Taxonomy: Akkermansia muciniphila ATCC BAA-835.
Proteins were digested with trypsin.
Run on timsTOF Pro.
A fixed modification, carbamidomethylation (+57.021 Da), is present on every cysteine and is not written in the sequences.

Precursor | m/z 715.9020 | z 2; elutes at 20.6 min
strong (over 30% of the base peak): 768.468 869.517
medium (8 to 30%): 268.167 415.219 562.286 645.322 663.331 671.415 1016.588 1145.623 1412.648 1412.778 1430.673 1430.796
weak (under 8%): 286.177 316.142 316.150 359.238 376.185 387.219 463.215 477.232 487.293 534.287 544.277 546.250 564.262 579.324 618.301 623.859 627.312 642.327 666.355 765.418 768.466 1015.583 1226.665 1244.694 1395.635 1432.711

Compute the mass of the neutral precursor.
1429.789 Da, where the mass equals 2 times (m/z − 1.00728).

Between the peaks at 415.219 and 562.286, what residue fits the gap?
Observed difference: 147.067. Matching residue: phenylalanine (F). Residue mass: 147.068.

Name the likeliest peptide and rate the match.
VSVEFTPALQIAR (99%)

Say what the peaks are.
[(359.238, "y3"), (487.293, "y4"), (671.415, "y6"), (768.468, "y7"), (869.517, "y8"), (1016.588, "y9"), (1145.623, "y10"), (1244.694, "y11"), (286.177, "b3"), (415.219, "b4"), (562.286, "b5"), (663.331, "b6"), (1226.665, "y11-H2O"), (268.167, "b3-H2O"), (544.277, "b5-H2O"), (645.322, "b6-H2O"), (387.219, "a4"), (534.287, "a5"), (1430.796, "precursor"), (316.150, "SVE internal"), (376.185, "VEF internal"), (463.215, "SVEF internal"), (477.232, "VEFT internal")]